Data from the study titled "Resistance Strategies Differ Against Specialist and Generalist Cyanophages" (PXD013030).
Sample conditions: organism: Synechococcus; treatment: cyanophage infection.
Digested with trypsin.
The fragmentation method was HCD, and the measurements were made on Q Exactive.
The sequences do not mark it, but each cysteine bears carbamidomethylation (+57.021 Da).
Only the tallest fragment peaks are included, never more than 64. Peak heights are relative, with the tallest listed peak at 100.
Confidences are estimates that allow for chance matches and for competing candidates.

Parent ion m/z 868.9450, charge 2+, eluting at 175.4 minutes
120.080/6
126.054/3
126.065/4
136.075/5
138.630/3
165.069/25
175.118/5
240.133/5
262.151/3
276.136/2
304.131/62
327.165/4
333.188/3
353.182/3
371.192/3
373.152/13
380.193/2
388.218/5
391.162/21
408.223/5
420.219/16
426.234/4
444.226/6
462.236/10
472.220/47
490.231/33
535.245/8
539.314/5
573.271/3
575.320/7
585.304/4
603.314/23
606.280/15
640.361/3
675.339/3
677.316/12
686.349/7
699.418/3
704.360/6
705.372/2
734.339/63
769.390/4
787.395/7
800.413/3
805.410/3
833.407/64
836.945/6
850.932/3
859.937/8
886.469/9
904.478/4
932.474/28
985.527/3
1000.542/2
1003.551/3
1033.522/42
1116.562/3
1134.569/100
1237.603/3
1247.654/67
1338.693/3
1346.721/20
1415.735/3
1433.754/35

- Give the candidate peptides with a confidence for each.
  - M(ox)K(fo)SVITTVVGAADSASR - fairly confident

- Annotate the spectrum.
  1134.569 y12
1247.654 y13
833.407 y9
734.339 y8
304.131 b2
472.220 b4-18
1033.522 y11
1433.754 y15
490.231 b4
932.474 y10
603.314 b5
391.162 b3
1346.721 y14
420.219 y4
606.280 y6
373.152 b3-18
677.316 y7
462.236 a4
886.469 b8-18
859.937 p-18(2+)
535.245 y5
686.349 b6-18
575.320 a5
787.395 b7-18
704.360 b6
836.945 p-64(2+)
444.226 b8-17(2+)
175.118 y1
240.133 b2-64
539.314 b5-64
585.304 b5-18
904.478 b8
327.165 b3-64
426.234 b4-64
1003.551 b9
262.151 y2
1415.735 y15-18
1116.562 y12-18
805.410 b7
985.527 b9-18
640.361 b6-64
333.188 y3
276.136 a2

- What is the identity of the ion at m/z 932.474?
  m/z: 932.474 | Ion: y10 | Description: the last 10 residues (VVGAADSASR), charge 1+

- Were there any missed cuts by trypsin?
  None.

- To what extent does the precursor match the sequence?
  Expected m/z 868.9460; deviation -1.2 ppm.

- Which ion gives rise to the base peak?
  m/z 1134.569 = y12; the last 12 residues (TTVVGAADSASR), charge 1+.